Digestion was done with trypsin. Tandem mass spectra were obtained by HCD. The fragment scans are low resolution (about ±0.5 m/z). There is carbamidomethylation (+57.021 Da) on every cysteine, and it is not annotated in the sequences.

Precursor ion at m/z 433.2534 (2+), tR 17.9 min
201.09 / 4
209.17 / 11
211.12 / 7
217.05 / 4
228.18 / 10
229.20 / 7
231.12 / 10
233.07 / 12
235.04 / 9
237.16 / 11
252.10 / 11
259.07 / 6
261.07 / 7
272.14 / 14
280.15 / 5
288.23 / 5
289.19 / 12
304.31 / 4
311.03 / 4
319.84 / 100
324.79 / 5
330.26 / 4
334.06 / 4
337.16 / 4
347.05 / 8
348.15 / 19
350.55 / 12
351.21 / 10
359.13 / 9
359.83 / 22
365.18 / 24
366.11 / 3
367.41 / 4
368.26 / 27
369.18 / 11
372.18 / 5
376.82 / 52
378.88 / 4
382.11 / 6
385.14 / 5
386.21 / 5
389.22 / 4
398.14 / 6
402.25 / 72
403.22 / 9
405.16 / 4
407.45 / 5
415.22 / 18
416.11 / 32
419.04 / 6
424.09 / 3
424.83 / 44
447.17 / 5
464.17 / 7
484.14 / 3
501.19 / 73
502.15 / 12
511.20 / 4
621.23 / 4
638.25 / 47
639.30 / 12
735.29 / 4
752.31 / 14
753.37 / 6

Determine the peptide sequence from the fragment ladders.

With a charge of 2+, the precursor at m/z 433.2534 amounts to 864.492 Da as a neutral molecule.

y-ion series, C-terminus onward, starting at 19.018 (water plus a proton):
y2 289.19: +270.17 = a gap that could be N + R
y3 402.25: +113.06 = L/I
y4 501.19: +98.94 = V
y5 638.25: +137.06 = H
y6 752.31: +114.06 = N
Subtract the last y ion from the whole peptide (MH+): 113.19 = L/I

We read the b series from the N-terminus, starting from a proton (1.007):
b2 228.18: +227.17 = a gap that could be A + R, or K/Q + V, or L/I + N
b3 365.18: +137.00 = H
b4 464.17: +98.99 = V
Beyond the last b ion, up to the whole peptide (MH+, less water): 383.32 = residues not identified by this step

Partial sequence: LNHVL[270.17 Da]. Mass does not tell L from I, so L stands for either.

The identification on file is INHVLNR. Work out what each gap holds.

- NR: calculated 270.144, observed 270.17
Calculated mass 864.493 Da; observed 864.492 Da.

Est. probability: 99%
Explained peaks: 319.84 y5 2+ | 501.19 y4 | 402.25 y3 | 376.82 y6 2+ | 638.25 y5 | 365.18 b3 | 348.15 b3-NH3 | 752.31 y6 | 272.14 y2-NH3 | 639.30 y5 isotope | 502.15 y4 isotope | 289.19 y2 | 228.18 b2 | 403.22 y3 isotope | 347.05 b3-H2O | 464.17 b4 | 211.12 b2-NH3 | 753.37 y6 isotope | 447.17 b4-NH3 | 385.14 y3-NH3 | 337.16 a3 | 735.29 y6-NH3 | 366.11 b3 isotope